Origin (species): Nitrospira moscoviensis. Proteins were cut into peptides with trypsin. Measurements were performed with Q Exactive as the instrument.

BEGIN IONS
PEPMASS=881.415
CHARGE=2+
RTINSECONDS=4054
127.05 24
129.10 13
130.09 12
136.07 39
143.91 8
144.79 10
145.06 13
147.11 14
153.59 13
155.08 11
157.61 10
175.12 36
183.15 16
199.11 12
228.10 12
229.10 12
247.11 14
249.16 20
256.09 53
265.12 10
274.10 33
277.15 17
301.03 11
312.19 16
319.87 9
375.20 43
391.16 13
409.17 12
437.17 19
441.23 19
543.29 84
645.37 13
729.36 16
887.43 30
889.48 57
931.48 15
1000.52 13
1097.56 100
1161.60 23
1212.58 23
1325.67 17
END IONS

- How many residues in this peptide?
  Length: 17 residues.

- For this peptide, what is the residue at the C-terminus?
  K, that is, lysine.

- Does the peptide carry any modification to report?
  None to report.

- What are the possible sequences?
  GSEYLDPLGTGEPAPMK
Estimated probability: 0.99

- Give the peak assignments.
  127.05 b2-H2O
129.10 y1-H2O
130.09 y1-NH3
136.07 Imm-Y
145.06 b2
147.11 y1
229.10 internal-PM
249.16 internal-YL-CO
256.09 b3-H2O
274.10 b3
277.15 internal-YL
375.20 y3
409.17 a4
437.17 b4
543.29 y5
729.36 y7
887.43 y9
1000.52 y10
1097.56 y11
1212.58 y12
1325.67 y13

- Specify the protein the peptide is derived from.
  Plastocyanin-like domain-containing protein (NITMOv2_4529, A0A0K2GIY6), residues 299 to 315.